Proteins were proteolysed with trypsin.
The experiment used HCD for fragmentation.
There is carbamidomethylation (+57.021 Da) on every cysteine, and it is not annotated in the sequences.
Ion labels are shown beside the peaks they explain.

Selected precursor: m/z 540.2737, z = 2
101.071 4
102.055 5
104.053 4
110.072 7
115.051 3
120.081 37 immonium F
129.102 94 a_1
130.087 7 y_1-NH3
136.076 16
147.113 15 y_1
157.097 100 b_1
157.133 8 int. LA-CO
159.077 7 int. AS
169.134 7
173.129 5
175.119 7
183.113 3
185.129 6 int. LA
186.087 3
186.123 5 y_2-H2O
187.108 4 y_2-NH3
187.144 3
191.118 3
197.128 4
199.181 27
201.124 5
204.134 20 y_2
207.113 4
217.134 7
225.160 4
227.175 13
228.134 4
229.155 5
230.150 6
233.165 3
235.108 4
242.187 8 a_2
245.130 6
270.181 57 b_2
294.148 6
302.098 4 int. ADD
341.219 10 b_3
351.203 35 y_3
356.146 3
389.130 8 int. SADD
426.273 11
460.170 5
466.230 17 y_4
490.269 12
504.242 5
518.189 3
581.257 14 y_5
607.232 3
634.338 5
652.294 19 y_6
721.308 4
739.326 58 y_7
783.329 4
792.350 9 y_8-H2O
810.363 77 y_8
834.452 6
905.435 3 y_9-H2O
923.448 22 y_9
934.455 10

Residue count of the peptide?
10 amino acid residues.

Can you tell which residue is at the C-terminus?
Lysine (K).

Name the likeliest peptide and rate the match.
(carb)-LLASADDFGK (99%)